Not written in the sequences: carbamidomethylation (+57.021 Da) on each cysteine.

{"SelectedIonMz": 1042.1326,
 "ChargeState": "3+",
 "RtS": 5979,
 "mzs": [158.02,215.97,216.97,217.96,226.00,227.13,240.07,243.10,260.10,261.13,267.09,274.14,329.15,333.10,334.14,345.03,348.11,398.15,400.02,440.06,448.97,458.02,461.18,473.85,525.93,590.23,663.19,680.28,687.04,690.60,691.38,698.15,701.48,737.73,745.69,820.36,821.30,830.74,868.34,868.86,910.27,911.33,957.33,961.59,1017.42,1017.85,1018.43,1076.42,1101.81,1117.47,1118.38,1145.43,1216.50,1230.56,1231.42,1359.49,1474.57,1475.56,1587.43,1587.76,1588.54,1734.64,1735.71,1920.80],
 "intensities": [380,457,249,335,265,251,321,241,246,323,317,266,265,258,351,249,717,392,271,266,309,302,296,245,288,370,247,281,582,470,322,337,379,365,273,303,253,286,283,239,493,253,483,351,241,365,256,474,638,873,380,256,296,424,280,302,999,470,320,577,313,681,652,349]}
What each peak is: y2 261.13, y3 348.11, y4 461.18, y5 590.23, y7 820.36, y8 957.33, y9 1117.47, y10 1230.56, y11 1359.49, y11++ 680.28, y12 1474.57, y12++ 737.73, y13 1587.76, y14 1734.64, y14++ 868.34, y16 1920.80, y17++ 1017.85, b1 158.02, y2-H2O 243.10, b4-NH3 400.02, a3 274.14, y9 M+1 1118.38, y10 M+1 1231.42, y12 M+1 1475.56, y14 M+1 1735.71
Assignment: (+43.01)-NSGDGCLESQLSVFLDEICHETELSNK
Estimated probability: 80%
Neutral mass: 3123.376 Da

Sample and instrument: Enzyme: trypsin. Fragmented using HCD. Fragment m/z values are accurate only to about 0.5.